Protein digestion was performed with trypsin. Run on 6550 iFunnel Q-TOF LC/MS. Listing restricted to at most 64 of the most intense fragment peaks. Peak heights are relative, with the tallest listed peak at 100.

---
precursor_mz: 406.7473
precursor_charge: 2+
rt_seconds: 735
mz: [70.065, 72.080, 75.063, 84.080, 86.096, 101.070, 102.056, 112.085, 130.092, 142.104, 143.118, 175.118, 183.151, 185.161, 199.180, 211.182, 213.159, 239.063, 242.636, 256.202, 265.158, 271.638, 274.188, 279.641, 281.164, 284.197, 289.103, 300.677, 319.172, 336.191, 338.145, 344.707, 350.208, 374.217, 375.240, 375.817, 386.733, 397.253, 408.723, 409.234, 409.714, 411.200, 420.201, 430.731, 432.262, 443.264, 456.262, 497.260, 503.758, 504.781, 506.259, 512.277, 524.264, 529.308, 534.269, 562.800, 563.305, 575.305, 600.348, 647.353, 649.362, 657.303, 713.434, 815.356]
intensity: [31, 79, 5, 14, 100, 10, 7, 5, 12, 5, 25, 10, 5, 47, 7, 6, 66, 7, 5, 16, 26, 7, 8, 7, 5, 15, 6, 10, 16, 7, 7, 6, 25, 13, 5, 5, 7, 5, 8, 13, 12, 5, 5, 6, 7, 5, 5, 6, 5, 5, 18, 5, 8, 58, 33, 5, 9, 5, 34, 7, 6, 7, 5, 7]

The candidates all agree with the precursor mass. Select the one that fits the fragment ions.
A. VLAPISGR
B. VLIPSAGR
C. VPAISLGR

VLAPISGR, labeled A.

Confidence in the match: 0.90
Annotation: y1 = 175.118, y3 = 319.172, y4 = 432.262, y5 = 529.308, y5++ = 265.158, y6 = 600.348, y6++ = 300.677, y7 = 713.434, b2 = 213.159, b3 = 284.197, y5-NH3 = 512.277, a3 = 256.202, P immonium = 70.065, V immonium = 72.080, L/I immonium = 86.096